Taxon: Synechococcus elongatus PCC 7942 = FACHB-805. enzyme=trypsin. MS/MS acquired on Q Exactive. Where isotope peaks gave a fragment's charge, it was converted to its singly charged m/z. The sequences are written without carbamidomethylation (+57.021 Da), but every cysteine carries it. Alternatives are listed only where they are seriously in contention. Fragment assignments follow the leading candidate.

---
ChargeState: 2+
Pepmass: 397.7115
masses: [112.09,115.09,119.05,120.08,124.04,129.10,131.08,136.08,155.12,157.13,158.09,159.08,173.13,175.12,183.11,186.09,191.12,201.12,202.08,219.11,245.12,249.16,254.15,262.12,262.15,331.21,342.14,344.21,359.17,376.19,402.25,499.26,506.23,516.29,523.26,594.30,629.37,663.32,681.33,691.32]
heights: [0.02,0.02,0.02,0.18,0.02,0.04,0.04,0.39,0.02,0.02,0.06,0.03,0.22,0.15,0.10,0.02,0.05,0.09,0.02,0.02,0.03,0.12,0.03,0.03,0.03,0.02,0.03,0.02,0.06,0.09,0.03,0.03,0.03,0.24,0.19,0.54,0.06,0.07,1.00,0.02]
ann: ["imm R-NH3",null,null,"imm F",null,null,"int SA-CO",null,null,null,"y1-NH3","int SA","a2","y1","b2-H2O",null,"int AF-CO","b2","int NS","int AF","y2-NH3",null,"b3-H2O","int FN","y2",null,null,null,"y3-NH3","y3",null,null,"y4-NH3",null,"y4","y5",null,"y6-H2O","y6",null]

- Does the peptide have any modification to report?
  No, none.

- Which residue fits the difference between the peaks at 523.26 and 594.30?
  Subtraction gives 71.04, which matches the residue mass of alanine (A) (71.04).

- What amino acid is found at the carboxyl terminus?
  Arginine, R.

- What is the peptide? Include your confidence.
  1. ISAFNSR - 99%